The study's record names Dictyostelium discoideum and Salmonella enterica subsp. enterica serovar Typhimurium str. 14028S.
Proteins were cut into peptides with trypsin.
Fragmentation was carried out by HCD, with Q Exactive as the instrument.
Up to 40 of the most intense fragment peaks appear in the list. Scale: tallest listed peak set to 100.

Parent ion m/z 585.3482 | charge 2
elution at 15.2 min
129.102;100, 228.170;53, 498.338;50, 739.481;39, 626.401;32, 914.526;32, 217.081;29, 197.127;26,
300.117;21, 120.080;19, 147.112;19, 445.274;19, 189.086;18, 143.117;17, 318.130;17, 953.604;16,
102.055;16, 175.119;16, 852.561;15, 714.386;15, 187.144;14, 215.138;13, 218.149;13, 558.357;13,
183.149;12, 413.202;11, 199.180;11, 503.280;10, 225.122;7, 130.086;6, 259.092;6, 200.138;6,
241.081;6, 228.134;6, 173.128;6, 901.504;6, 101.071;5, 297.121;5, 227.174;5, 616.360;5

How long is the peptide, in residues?
The peptide has 10 residues.

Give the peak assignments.
immonium Q at 101.071, immonium E at 102.055, y1 at 175.119, a2 at 189.086, b2 at 217.081, b3-H2O at 300.117, b3 at 318.130, b4-H2O at 413.202, y4 at 498.338, y5 at 626.401, y6 at 739.481, y7 at 852.561, y8 at 953.604

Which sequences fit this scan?
SETLLQPILR
Match confidence: almost certain

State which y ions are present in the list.
y1, y4, y5, y6, y7 and y8.